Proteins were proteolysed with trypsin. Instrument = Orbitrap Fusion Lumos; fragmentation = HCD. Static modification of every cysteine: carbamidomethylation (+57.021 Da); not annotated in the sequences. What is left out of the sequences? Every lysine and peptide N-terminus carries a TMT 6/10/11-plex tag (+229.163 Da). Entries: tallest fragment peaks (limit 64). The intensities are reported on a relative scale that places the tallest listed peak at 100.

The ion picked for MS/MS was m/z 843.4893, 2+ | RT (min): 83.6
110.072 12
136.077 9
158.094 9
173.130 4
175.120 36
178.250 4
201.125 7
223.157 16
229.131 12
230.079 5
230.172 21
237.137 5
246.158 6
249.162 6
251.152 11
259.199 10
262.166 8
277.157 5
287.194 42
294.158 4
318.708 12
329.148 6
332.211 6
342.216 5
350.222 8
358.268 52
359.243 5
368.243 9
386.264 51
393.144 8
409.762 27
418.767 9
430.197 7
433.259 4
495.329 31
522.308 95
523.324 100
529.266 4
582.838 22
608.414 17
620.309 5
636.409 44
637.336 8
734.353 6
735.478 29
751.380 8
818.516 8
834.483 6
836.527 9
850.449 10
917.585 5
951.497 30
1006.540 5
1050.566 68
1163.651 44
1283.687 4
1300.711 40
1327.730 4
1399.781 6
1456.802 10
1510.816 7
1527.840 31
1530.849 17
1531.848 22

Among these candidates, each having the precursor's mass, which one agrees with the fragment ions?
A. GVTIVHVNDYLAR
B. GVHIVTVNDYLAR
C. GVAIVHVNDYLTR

Option B: GVHIVTVNDYLAR.

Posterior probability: 0.99
Matched peaks:
110.072	imm(H)
136.077	imm(Y)
158.094	y1-NH3+
173.130	internal VT-CO
175.120	y1+
201.125	internal VT
223.157	internal HI-CO
229.131	y2-NH3+
230.079	internal ND
230.172	cleaved tag
237.137	internal VH
246.158	y2+
249.162	internal YL-CO
251.152	internal HI
259.199	a1+
277.157	internal YL
287.194	b1+
329.148	internal VND
342.216	y3-NH3+
350.222	internal VHI
358.268	a2+
359.243	y3+
386.264	b2+
393.144	internal NDY
409.762	b6-H2O++
418.767	b6++
430.197	internal TVND
495.329	a3+
522.308	y4+
523.324	b3+
582.838	b9++
608.414	a4+
620.309	y5-NH3+
636.409	b4+
637.336	y5+
734.353	y6-NH3+
735.478	b5+
751.380	y6+
818.516	b6-H2O+
834.483	precursor-H2O++
836.527	b6+
850.449	y7+
917.585	b7-H2O+
951.497	y8+
1050.566	y9+
1163.651	y10+
1283.687	y11-NH3+
1300.711	y11+
1327.730	b10+
1399.781	y12+